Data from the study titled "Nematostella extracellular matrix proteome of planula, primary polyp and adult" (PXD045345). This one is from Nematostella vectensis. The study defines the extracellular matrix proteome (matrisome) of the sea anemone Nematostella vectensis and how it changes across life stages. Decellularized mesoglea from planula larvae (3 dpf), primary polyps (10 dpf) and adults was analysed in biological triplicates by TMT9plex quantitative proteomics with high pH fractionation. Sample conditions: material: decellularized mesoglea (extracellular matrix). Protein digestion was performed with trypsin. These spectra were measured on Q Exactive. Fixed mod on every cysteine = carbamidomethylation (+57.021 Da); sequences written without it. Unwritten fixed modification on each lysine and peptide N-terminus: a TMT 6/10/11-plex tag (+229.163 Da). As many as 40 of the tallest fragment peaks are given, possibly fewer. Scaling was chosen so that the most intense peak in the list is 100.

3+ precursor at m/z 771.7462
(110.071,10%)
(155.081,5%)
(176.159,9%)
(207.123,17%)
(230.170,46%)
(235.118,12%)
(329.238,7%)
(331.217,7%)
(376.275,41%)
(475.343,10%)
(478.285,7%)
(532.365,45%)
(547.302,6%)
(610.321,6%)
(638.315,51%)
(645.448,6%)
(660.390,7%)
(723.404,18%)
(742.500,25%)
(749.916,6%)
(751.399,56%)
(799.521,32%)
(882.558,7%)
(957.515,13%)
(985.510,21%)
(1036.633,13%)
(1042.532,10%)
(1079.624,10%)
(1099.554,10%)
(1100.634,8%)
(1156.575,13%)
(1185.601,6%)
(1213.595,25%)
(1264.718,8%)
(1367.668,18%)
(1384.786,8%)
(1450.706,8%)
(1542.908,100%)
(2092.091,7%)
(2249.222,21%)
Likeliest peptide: TFCIPHGGGGPGM(+15.99)GPIGVK - confident
PTMs: oxidation on M13; Theoretical neutral mass: 2312.2175 Da; Bonds covered: 16 of 18; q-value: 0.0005; Protein's organism: Nematostella vectensis; Measured neutral mass: 2312.217 Da
Peak annotations: 376.275 y1, 475.343 y2, 532.365 y3, 645.448 y4, 742.500 y5, 799.521 y6, 1100.634 y9, 331.217 b1, 478.285 b2, 638.315 b3, 751.399 b4, 985.510 b6, 1042.532 b7, 1099.554 b8, 1156.575 b9, 1213.595 b10, 1367.668 b12, 882.558 y7-CH4SO, 1036.633 y9-CH4SO, 1264.718 y13-CH4SO, 1450.706 b13-CH4SO, 610.321 a3, 723.404 a4, 957.515 a6, 1185.601 a10, 155.081 internal GP, 207.123 internal PH-CO, 235.118 internal PH, 110.071 imm. H, 230.170 intact tag